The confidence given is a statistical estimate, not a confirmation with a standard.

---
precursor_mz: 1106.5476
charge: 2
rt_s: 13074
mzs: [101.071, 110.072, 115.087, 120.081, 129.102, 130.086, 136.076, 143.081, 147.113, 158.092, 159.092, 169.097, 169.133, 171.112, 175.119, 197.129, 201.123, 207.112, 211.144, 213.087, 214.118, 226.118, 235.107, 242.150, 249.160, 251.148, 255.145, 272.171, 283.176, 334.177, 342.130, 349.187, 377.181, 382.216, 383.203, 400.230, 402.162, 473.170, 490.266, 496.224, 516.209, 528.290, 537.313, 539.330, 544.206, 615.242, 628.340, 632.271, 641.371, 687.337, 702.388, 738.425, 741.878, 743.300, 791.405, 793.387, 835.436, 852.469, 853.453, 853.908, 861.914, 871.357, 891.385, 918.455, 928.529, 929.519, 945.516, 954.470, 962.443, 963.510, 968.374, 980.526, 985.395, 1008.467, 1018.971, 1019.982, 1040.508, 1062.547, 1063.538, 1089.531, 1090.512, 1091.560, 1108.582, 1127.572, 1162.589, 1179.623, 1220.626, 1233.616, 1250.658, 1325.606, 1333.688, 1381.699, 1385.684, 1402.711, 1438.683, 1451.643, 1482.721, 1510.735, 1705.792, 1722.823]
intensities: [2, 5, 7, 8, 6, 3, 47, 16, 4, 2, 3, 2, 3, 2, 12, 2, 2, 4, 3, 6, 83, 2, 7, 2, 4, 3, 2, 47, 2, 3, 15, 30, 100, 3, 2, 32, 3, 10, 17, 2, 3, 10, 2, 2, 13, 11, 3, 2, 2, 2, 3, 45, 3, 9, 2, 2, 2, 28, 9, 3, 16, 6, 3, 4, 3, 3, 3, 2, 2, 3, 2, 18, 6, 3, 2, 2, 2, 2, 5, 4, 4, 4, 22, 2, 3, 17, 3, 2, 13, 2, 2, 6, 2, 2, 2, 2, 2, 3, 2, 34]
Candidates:
- (carb)-VAYIPDEMAAQQNPLQQPR: 99%
Monoisotopic mass: 2211.0743 Da | Precursor mass error: +2.9 ppm | From protein: Insulin-like growth factor 2 mRNA-binding protein 3 (IGF2BP3, O00425) | Position in protein: 151-169 | Species: Homo sapiens | Order not fixed by the main ion series: P5-D6
Annotated peaks: 377.181 b3, 214.118 b2, 136.076 Imm-Y, 272.171 y2, 738.425 y6, 1722.823 y15, 400.230 y3, 349.187 a3, 852.469 y7, 1108.582 y9, 980.526 y8, 1179.623 y10, 490.266 b4, 143.081 b1, 861.914 y15++, 342.130 internal-PDE, 544.206 internal-PDEMA, 1250.658 y11, 175.119 y1, 615.242 internal-PDEMAA, 528.290 y4, 473.170 internal-PDEM, 115.087 a1, 235.107 internal-AY, 1381.699 y12, 213.087 internal-PD, 918.455 y16++, 1091.560 y9-NH3, 207.112 internal-AY-CO, 1510.735 y13, 211.144 internal-IP, 1162.589 y10-NH3, 242.150 internal-LQ, 101.071 Imm-Q, 641.371 y5, 226.118 internal-QP, 1705.792 y15-NH3, 255.145 y2-NH3, 158.092 y1-NH3, 383.203 y3-NH3, 835.436 y7-NH3

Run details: The analysed material came from Homo sapiens. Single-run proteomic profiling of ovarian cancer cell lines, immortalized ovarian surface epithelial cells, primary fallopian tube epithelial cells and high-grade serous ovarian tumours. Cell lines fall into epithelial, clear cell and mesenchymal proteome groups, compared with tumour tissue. Sample conditions: material: cell line; strain: SNU119. Enzyme used for proteolysis: trypsin. Fragment ions were generated by HCD.